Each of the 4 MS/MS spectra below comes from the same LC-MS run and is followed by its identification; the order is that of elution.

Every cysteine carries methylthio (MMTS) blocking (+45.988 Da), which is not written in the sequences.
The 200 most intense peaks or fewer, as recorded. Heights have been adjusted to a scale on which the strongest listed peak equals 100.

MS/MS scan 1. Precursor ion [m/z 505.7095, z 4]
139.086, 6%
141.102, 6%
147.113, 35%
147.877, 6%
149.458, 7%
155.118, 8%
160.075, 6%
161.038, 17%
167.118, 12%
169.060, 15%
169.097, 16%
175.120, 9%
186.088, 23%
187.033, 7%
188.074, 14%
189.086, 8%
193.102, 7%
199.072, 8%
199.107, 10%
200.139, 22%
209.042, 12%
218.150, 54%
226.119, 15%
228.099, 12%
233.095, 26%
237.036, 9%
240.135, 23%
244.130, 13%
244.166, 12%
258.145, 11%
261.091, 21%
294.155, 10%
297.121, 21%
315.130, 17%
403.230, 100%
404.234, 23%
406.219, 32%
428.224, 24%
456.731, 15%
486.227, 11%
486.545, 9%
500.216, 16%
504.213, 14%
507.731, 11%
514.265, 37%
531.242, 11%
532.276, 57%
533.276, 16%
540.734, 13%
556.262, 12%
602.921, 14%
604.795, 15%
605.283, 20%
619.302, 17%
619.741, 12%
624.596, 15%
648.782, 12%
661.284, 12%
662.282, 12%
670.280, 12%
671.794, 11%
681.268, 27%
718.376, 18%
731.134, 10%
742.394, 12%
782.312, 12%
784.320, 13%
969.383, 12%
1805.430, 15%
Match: MEKDSAM[+15.9949]DKADTCEGQAK [probable]
Modifications: oxidation on M7 | From protein: Tropomyosin-1 isoform X1 (LOC103507752, A0A1S4EA30) | Stretches of unproven order: M1-E2, K3-D11, G15-Q16
Explained peaks: {"147.113": "y1", "200.139": "y2-H2O", "218.150": "y2", "233.095": "a2", "261.091": "b2", "297.121": "int. EGQ-H2O", "315.130": "int. EGQ", "403.230": "y4", "404.234": "y4 13C", "514.265": "y5-H2O", "532.276": "y5", "533.276": "y5 13C", "670.280": "b12 2+", "681.268": "y6", "782.312": "y7"}

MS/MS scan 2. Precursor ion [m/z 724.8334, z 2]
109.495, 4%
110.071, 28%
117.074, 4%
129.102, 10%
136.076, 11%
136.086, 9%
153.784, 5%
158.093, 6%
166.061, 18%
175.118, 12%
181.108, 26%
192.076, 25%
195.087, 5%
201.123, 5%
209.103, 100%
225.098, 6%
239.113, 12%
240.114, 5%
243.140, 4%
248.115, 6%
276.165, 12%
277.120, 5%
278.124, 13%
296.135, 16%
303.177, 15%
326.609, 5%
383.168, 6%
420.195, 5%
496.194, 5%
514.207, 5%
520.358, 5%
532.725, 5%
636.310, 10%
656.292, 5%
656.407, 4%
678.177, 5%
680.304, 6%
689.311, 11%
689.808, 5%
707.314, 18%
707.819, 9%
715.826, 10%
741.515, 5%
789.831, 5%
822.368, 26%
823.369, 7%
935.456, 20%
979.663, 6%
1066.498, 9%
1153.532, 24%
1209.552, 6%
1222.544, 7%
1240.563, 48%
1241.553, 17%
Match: AHSSMLGEGFEQR [confident]
Modifications: none | From protein: Phosphoglycerate kinase (LOC103510946, A0A1S3D5F9) | Stretches of unproven order: G7-E8, G9-E11
Explained peaks: {"110.071": "immonium H", "158.093": "y1-NH3", "175.118": "y1", "181.108": "a2", "209.103": "b2", "225.098": "int. HS", "277.120": "int. FE", "278.124": "b3-H2O", "296.135": "b3", "303.177": "y2", "383.168": "b4", "496.194": "b5-H2O", "514.207": "b5", "636.310": "y5", "680.304": "y12-H2O 2+", "689.311": "y12 2+", "689.808": "y12 2+ 13C", "715.826": "precursor-H2O 2+", "822.368": "y7", "823.369": "y7 13C", "935.456": "y8", "1066.498": "y9", "1153.532": "y10", "1222.544": "y11-H2O", "1240.563": "y11"}

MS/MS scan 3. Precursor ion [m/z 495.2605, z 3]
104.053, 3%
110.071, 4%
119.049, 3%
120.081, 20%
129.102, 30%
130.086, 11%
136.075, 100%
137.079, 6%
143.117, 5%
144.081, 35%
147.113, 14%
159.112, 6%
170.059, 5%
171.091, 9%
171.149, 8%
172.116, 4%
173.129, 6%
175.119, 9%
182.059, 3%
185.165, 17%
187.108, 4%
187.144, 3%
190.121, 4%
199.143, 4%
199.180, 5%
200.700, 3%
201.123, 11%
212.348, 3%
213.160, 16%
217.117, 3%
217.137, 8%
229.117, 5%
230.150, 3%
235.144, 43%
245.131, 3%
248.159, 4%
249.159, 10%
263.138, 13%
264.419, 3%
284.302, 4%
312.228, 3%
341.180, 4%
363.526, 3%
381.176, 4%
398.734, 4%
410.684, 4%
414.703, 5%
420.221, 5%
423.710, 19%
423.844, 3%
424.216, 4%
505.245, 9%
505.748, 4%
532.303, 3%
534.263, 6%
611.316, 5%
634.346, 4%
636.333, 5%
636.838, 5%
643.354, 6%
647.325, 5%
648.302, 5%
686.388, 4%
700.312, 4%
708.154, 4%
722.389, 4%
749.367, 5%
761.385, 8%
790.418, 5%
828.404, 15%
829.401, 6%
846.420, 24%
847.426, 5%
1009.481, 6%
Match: YVVLYPDKEETK [confident]
Modifications: none | From protein: Complex I-49kD (LOC103524257, A0A3Q0JLB4) | Stretches of unproven order: Y1-V2, V3-L4, K8-E10
Explained peaks: {"129.102": "y1-H2O", "130.086": "y1-NH3", "136.075": "immonium Y", "137.079": "immonium Y 13C", "147.113": "y1", "171.149": "int. VV-CO", "185.165": "int. VL-CO", "199.143": "int. VV", "213.160": "int. VL", "230.150": "y2-H2O", "235.144": "a2", "245.131": "b2-H2O", "248.159": "y2", "263.138": "b2", "312.228": "int. VVL", "341.180": "int. PDK", "414.703": "y7-H2O 2+", "423.710": "y7 2+", "505.245": "y8 2+", "505.748": "y8 2+ 13C", "611.316": "y10 2+", "634.346": "y5", "700.312": "int. PDKEET", "749.367": "y6", "828.404": "y7-H2O", "829.401": "y7-H2O 13C", "846.420": "y7", "847.426": "y7 13C", "1009.481": "y8"}

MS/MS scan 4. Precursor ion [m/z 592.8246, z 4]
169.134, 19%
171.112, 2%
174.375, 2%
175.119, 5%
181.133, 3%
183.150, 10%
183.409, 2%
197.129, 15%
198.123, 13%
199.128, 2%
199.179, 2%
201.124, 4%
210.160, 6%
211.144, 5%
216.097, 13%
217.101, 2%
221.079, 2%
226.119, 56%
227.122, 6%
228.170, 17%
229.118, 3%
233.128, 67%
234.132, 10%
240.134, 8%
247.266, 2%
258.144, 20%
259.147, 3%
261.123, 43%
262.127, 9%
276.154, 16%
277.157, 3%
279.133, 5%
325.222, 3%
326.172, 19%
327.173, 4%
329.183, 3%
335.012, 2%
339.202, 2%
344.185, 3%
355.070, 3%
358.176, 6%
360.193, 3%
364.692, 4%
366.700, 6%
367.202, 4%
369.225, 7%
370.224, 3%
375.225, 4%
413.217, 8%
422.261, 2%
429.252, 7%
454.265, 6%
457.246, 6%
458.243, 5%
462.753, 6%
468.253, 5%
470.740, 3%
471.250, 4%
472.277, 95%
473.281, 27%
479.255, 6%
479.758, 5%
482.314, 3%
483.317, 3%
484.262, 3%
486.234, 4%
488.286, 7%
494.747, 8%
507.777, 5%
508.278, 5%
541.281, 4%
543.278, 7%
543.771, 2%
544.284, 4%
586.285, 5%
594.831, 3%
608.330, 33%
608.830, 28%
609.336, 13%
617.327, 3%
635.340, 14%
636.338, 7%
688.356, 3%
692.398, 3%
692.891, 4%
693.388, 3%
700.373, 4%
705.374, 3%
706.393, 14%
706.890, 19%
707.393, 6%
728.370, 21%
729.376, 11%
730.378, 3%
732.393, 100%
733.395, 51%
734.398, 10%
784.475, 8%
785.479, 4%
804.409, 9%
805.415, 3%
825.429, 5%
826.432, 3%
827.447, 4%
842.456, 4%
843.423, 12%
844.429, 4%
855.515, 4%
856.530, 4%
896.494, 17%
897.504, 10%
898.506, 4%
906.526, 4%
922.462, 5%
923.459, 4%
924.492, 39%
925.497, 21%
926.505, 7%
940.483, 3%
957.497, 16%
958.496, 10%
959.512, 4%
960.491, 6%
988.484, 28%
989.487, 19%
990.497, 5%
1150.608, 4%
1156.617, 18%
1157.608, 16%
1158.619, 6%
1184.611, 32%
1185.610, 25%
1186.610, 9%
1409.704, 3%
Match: KVPYPVDRPYPVPQPYPVEK [confident]
Modifications: none | From protein: Zinc finger protein 512B-like (LOC108254399, A0A1S4ERT1) | Stretches of unproven order: K1-V2, P5-Y10, P11-V12, P13-Q14, E19-K20
Explained peaks: {"210.160": "b2-H2O", "211.144": "b2-NH3", "228.170": "b2", "258.144": "y2-H2O", "259.147": "y2-H2O 13C", "276.154": "y2", "277.157": "y2 13C", "325.222": "b3", "326.172": "int. PVE", "327.173": "int. PVE 13C", "358.176": "int. PYP", "360.193": "int. VPY", "366.700": "y6 2+", "367.202": "y6 2+ 13C", "375.225": "y3", "454.265": "y4-H2O", "457.246": "int. VPYP", "468.253": "int. PVDR", "470.740": "y8-NH3 2+", "472.277": "y4", "473.281": "y4 13C", "479.255": "y8 2+", "479.758": "y8 2+ 13C", "486.234": "int. PQPY", "488.286": "b4", "586.285": "int. PYPVE", "608.330": "b10 2+", "608.830": "b10 2+ 13C", "609.336": "b10 2+ 13C2", "617.327": "y5-H2O", "635.340": "y5", "636.338": "y5 13C", "706.393": "b12 2+", "706.890": "b12 2+ 13C", "707.393": "b12 2+ 13C2", "728.370": "int. PYPVDR", "729.376": "int. PYPVDR 13C", "730.378": "int. PYPVDR 13C2", "732.393": "y6", "733.395": "y6 13C", "734.398": "y6 13C2", "843.423": "y7-NH3", "844.429": "y7-NH3 13C", "940.483": "y8-NH3", "957.497": "y8", "958.496": "y8 13C"}

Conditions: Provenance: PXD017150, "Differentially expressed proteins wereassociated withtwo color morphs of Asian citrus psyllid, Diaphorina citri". Sample species: Diaphorina citri. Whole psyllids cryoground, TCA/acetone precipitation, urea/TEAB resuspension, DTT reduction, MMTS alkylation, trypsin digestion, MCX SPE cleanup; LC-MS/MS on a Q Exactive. Protein cleavage by trypsin. Spectrometer: Q Exactive.